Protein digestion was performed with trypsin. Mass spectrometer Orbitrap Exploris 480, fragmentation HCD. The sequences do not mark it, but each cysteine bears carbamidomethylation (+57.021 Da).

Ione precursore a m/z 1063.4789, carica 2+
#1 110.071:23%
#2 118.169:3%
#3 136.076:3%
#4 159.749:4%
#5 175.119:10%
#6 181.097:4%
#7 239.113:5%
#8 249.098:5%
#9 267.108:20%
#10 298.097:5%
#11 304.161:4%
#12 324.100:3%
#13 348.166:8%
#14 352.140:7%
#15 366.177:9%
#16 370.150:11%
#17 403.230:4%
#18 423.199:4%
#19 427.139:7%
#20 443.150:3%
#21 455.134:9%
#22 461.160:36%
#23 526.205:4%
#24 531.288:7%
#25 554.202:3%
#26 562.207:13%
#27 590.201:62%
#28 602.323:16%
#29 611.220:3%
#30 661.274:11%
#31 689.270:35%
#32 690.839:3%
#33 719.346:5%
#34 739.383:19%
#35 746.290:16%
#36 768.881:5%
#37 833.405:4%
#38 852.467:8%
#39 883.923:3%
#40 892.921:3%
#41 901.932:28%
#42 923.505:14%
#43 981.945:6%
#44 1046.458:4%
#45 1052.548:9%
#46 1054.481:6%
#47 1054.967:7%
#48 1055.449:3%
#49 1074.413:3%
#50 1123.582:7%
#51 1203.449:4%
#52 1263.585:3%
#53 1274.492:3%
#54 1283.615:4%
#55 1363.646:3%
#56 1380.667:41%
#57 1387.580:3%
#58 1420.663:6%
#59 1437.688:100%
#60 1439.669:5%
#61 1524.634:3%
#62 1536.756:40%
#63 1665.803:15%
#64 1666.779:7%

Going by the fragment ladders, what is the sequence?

Precursor record: m/z 1063.4789 | charge 2+ | neutral mass 2124.943 Da.

The y ladder begins at 19.018 (water plus a proton) and is read from the C-terminus:
y1 175.119: +156.101 = R
y2 304.161: +129.042 = E
y3 403.230: +99.069 = V
y4 531.288: +128.058 = Q
y5 602.323: +71.035 = A
y6 739.383: +137.060 = H
y7 852.467: +113.084 = L/I
y8 923.505: +71.038 = A
y9 1052.548: +129.043 = E
y10 1123.582: +71.034 = A
y11 1283.615: +160.033 = C(+57.02)
y12 1380.667: +97.052 = P
y13 1437.688: +57.021 = G
y14 1536.756: +99.068 = V
y15 1665.803: +129.047 = E
Final y -> MH+: 460.15 = an unassigned stretch

b ladder, read from the N-terminal end, beginning with a proton (1.007):
b2 324.100: +323.093 = perhaps C(+57.02) + Y (order unknown)
b3 461.160: +137.060 = H
b4 590.201: +129.041 = E
b5 689.270: +99.069 = V
b6 746.290: +57.020 = G
b 1074.413: +328.123 = an unassigned stretch
b 1203.449: +129.036 = E
b 1274.492: +71.043 = A
b 1387.580: +113.088 = L/I
b 1524.634: +137.054 = H

Sequence with mass gaps: {323.093}HEVGPCAEALHAQVER. Each L may be isoleucine.

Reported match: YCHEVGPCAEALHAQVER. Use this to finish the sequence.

323.093: YC[Carbamidomethyl], 323.094 by calculation
Total: 2124.947 Da calculated, 2124.943 Da from the precursor.

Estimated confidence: 99%
Marked peaks: [(1437.688, "y13"), (590.201, "b4"), (1380.667, "y12"), (1536.756, "y14"), (461.160, "b3"), (689.270, "b5"), (901.932, "y16^2+"), (110.071, "immonium H"), (267.108, "int. HE"), (739.383, "y6"), (602.323, "y5"), (746.290, "b6"), (1665.803, "y15"), (923.505, "y8"), (562.207, "a4"), (661.274, "a5"), (175.119, "y1"), (1052.548, "y9"), (366.177, "int. HEV"), (852.467, "y7"), (348.166, "int. HEV-H2O"), (1054.967, "precursor-NH3^2+"), (1123.582, "y10"), (427.139, "int. CHE"), (531.288, "y4"), (981.945, "y17^2+"), (1054.481, "precursor-H2O^2+"), (1420.663, "y13-NH3"), (719.346, "y13^2+"), (768.881, "y14^2+"), (298.097, "int. CH"), (239.113, "int. HE-CO"), (249.098, "int. HE-H2O"), (304.161, "y2"), (526.205, "int. CHEV"), (403.230, "y3"), (1283.615, "y11"), (1203.449, "b10"), (423.199, "int. HEVG"), (833.405, "y15^2+"), (1274.492, "b11"), (1387.580, "b12"), (1524.634, "b13"), (324.100, "b2"), (136.076, "immonium Y"), (443.150, "b3-H2O"), (690.839, "y12^2+"), (1074.413, "b9"), (892.921, "y16-H2O^2+"), (1363.646, "y12-NH3")]